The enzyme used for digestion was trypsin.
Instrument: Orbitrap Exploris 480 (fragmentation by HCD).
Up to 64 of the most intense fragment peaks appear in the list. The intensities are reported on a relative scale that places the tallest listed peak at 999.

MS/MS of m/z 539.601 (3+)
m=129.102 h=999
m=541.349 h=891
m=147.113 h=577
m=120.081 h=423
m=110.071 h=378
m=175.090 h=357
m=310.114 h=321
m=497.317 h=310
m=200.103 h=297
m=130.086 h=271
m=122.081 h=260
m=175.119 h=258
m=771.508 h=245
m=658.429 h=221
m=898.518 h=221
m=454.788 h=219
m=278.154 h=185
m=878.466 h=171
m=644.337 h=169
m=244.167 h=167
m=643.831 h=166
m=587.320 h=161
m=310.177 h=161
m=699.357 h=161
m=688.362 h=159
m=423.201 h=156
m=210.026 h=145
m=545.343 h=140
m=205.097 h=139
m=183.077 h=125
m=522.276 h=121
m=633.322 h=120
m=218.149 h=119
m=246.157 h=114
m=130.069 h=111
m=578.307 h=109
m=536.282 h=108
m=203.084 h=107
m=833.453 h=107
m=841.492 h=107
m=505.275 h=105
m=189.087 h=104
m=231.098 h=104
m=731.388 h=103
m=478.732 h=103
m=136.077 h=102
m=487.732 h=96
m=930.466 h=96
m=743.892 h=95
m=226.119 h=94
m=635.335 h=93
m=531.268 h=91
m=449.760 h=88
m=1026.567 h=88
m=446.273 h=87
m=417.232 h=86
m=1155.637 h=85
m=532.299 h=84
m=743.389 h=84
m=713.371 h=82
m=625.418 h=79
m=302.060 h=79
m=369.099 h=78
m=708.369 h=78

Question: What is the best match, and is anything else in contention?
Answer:
  MAQMEQGSEKPRPK	0.99

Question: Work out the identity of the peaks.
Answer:
y1-H2O: 129.102
y1-NH3: 130.086
y1: 147.113
a2: 175.090
b2: 203.084
y2: 244.167
y8²⁺: 449.760
y4: 497.317
y9-NH3²⁺: 505.275
y10²⁺: 578.307
y5: 625.418
y11²⁺: 643.831
y11²⁺ M+1: 644.337
y12-NH3²⁺: 699.357
y13²⁺: 743.389
y13²⁺ M+1: 743.892
y7: 841.492
y8: 898.518
y9: 1026.567

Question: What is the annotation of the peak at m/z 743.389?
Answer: Assignment for m/z 743.389: y13²⁺, i.e. the last 13 residues (AQMEQGSEKPRPK), charge 2+.

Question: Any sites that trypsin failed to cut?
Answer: It has none.

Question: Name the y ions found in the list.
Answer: y1, y2, y4, y5, y7, y8, y9, y10, y11 and y13.